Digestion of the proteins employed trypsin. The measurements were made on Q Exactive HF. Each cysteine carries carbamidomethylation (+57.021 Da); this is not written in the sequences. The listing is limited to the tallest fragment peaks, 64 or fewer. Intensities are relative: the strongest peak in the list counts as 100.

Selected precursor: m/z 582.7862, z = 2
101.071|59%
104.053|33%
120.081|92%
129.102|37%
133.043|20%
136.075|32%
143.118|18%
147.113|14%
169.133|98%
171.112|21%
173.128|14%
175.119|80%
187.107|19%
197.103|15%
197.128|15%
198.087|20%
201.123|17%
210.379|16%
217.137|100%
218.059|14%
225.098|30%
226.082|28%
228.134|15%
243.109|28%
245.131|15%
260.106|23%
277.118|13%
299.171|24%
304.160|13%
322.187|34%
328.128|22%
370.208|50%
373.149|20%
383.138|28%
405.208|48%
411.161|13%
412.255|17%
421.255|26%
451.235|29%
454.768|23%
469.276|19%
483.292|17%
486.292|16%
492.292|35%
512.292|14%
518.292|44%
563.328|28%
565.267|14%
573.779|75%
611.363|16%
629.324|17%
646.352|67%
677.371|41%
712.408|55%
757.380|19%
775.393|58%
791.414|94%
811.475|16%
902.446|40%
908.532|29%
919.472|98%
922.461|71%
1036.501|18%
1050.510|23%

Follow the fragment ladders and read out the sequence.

The precursor appears at m/z 582.7862 with charge 2+; its neutral mass is 1163.558 Da.

Reading the y ions from the C-terminus, with water plus a proton (19.018) as the start:
y1 175.119: +156.101 = R
y2 304.160: +129.041 = E
y3 405.208: +101.048 = T
y4 518.292: +113.084 = L/I
y5 646.352: +128.060 = Q
y6 775.393: +129.041 = E
y7 922.461: +147.068 = F
y8 1036.501: +114.040 = N
Delta (MH+ - last y): 128.06 = Q

Result: QNFEQLTER, 1163.557 Da (calculated). The steps do not tell L from I, so the letters chosen there are not shown by the ladders.

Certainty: confident, 99%
Ion assignments: imm(F) (120.08); y1 (175.12); p-H2O++ (573.78); y7 (922.46); y5 (646.35); a1 (101.07); y6 (775.39); y3 (405.21); y4 (518.29); b2-H2O (225.10); b2-NH3 (226.08); b2 (243.11); b3-NH3 (373.15); y6-H2O (757.38); y8 (1036.50); y5-NH3 (629.32); y2 (304.16)
Further peaks fit a co-eluting peptide: IMQNNAAVFR (2+, m/z 582.30): b2 (245.13); y2 (322.19); y3 (421.26); y4 (492.29); y5 (563.33); y6 (677.37); y7 (791.41); y8 (919.47); y9 (1050.51)